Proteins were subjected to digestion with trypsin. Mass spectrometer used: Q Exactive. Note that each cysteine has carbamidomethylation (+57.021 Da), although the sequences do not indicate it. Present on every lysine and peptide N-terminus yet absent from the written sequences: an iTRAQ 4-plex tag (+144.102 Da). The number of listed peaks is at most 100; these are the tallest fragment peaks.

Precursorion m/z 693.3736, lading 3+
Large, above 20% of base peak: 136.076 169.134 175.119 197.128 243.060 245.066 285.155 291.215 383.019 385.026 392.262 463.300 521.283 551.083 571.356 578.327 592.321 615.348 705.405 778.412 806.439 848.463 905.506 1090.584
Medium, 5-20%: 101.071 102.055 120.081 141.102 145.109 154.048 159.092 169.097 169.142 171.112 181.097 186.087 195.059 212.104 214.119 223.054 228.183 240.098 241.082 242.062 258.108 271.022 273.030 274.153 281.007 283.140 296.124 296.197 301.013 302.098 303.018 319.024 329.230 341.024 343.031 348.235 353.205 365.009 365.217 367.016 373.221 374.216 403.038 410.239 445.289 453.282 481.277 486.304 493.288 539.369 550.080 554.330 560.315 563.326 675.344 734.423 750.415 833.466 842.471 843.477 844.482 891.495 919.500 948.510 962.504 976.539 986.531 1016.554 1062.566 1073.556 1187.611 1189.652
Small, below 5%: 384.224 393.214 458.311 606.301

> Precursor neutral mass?
First m/z − 1.00728, then × 3: 2077.099 Da.

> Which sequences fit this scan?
{"EVLEYLGNPANYPVSIR": "confident, 99%"}

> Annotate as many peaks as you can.
* 175.119 = y1 +R
* 571.356 = y5
* 734.423 = y6 +Y
* 848.463 = y7 +N
* 919.500 = y8 +A
* 1016.554 = y9 +P
* 1187.611 = y11 +GN
* 274.153 = b1 +E
* 373.221 = b2 +V
* 486.304 = b3 +L
* 615.348 = b4 +E
* 778.412 = b5 +Y
* 891.495 = b6 +L
* 948.510 = b7 +G
* 1062.566 = b8 +N
* 554.330 = y5-NH3
* 458.311 = a3
* 750.415 = a5
* 102.055 = Imm-E
* 136.076 = Imm-Y
* 145.109 = tag ion

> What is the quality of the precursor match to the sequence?
The theoretical value, m/z 693.3728, yields a relative error of +1.1 ppm.

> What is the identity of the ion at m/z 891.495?
m/z 891.495 is b6: the first 6 residues (EVLEYL), charge 1+.

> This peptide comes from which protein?
Trafficking protein particle complex subunit 4 (Trappc4, Q9ES56), residues 81 to 97.